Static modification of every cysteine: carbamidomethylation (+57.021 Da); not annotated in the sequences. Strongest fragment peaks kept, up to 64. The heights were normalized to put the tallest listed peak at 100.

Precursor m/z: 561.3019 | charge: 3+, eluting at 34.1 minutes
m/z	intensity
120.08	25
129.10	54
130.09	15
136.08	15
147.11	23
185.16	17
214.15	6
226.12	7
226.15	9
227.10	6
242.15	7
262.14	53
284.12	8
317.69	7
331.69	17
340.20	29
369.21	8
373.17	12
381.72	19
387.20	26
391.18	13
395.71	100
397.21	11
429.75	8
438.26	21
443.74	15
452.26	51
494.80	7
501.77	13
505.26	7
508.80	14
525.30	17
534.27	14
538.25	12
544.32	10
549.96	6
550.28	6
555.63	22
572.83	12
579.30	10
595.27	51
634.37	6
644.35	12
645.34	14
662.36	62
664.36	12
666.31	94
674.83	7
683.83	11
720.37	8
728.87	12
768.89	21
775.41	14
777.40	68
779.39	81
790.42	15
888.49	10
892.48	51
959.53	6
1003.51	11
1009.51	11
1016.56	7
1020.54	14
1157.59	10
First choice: KPEGLHQLLAGFEDK
How sure: 0.99
Modified residues: none
Calculated mass: 1680.8835 Da
Explained intensity: 83%
Bonds covered: 13 of 14
Protein: Inosine triphosphate pyrophosphatase (ITPA, Q9BY32)
Position in protein: 96-110
Organism: Homo sapiens
Neutral mass: 1680.884 Da
Peak identities: {"120.08": "imm(F)", "129.10": "y(1)-H2O", "130.09": "y(1)-NH3", "147.11": "y(1)", "214.15": "internal-QL-CO", "226.15": "b(2)", "227.10": "internal-PE", "242.15": "internal-QL", "262.14": "y(2)", "284.12": "internal-PEG", "331.69": "b(6)²⁺", "373.17": "y(3)-H2O", "387.20": "b(7)-NH3²⁺", "391.18": "y(3)", "395.71": "b(7)²⁺", "397.21": "internal-PEGL", "443.74": "b(8)-NH3²⁺", "452.26": "b(8)²⁺", "501.77": "y(9)-H2O²⁺", "508.80": "b(9)²⁺", "525.30": "b(5)", "534.27": "internal-PEGLH", "538.25": "y(4)", "544.32": "b(10)²⁺", "555.63": "prec-NH3³⁺", "572.83": "b(11)²⁺", "579.30": "y(10)²⁺", "595.27": "y(5)", "634.37": "a(6)", "644.35": "b(6)-H2O", "645.34": "b(6)-NH3", "662.36": "b(6)", "664.36": "y(12)²⁺", "666.31": "y(6)", "728.87": "y(13)²⁺", "768.89": "y(14)-NH3²⁺", "777.40": "y(14)²⁺", "779.39": "y(7)", "790.42": "b(7)", "892.48": "y(8)", "1003.51": "y(9)-NH3", "1020.54": "y(9)", "1157.59": "y(10)"}

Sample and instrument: The analysed material came from Homo sapiens. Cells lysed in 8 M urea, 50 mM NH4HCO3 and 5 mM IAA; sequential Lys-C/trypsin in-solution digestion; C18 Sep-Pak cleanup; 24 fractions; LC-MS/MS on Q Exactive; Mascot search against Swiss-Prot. Fragmented by HCD.